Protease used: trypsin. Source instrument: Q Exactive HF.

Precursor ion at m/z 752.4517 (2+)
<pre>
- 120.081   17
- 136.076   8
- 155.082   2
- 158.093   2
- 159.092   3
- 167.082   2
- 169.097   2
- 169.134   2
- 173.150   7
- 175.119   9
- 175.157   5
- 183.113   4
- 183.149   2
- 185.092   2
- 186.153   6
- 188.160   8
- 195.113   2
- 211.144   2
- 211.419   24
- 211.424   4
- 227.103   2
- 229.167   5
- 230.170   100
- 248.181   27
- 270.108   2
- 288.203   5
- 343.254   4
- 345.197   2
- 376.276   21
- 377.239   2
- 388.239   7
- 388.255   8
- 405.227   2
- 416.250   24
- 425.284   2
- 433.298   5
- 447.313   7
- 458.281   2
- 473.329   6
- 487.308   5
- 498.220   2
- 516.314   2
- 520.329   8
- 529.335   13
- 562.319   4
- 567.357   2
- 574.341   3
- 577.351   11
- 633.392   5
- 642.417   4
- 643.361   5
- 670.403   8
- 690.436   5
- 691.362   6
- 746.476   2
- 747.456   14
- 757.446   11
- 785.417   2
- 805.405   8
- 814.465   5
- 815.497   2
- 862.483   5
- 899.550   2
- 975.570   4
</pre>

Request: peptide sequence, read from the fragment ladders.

Precursor at m/z 752.4517 and 2+, hence neutral mass 1502.889 Da.

y ions in order from the C-terminus, measured from water plus a proton (19.018):
y1 376.276: +357.258 = K(+229.16)
y2 433.298: +57.022 = G
y3 520.329: +87.031 = S
y4 577.351: +57.022 = G
y5 690.436: +113.085 = L/I
y6 747.456: +57.020 = G
y7 862.483: +115.027 = D
y8 975.570: +113.087 = L/I
From the final y ion to the whole peptide (MH+): 528.33 = a gap that could be L/I + W, after taking off the terminal +229.16

From the N-terminus, the b series, with one proton (1.007) as its origin:
b1 416.250: +415.243 = W with the terminal +229.16
b2 529.335: +113.085 = L/I
b3 642.417: +113.082 = L/I
b4 757.446: +115.029 = D
b5 814.465: +57.019 = G

Match = [TMT6plex]-WLLDGIGSGK[TMT6plex], mass (calc.) = 1502.886 Da. These steps cannot tell L from I.

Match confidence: 0.99
Interpreted peaks: y1 at 376.276, y2 at 433.298, y3 at 520.329, y4 at 577.351, y5 at 690.436, y6 at 747.456, y7 at 862.483, y8 at 975.570, b1 at 416.250, b2 at 529.335, b3 at 642.417, b4 at 757.446, b5 at 814.465, a1 at 388.255, Imm-W at 159.092, intact tag at 230.170